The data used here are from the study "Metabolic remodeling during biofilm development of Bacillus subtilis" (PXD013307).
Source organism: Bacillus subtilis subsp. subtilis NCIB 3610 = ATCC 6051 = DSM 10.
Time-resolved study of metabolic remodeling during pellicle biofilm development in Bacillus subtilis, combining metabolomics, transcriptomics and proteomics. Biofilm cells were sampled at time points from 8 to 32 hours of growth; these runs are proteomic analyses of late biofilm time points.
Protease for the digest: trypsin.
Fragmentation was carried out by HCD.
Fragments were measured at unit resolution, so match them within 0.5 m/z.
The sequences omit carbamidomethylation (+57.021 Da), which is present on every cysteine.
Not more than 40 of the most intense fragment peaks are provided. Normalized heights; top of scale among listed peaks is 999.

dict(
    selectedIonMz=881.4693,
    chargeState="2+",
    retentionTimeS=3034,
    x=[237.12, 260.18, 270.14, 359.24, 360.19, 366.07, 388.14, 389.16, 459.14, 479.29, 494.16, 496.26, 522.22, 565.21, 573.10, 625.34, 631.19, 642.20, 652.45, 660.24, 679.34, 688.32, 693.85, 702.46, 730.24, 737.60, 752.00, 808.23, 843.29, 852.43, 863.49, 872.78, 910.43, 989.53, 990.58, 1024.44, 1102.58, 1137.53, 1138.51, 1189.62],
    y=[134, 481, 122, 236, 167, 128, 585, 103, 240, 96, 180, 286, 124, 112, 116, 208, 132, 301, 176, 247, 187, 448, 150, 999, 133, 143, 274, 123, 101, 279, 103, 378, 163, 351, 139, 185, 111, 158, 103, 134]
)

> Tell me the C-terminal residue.
Lysine, written K.

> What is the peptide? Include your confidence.
* [-17.0265]-QYLANSLHNIEHVLK - 99%

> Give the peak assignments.
mz,ion
702.46,b12^2+
388.14,b3
260.18,y2
688.32,y12^2+
872.78,p-H2O^2+
989.53,y8
642.20,b6-H2O
496.26,y4
852.43,y7
752.00,b13^2+
660.24,b6
459.14,b4
359.24,y3
625.34,y5
1024.44,b9
652.45,y11^2+
910.43,b8
1137.53,b10
990.58,y8 M+1
1189.62,y10
573.10,b5
1102.58,y9
389.16,b3 M+1
1138.51,b10 M+1
479.29,y4-NH3

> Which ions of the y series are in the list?
y2, y3, y4, y5, y7, y8, y9, y10, y11 and y12.

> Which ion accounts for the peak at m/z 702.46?
That peak, m/z 702.46, is b12^2+: the first 12 residues (QYLANSLHNIEH), charge 2+.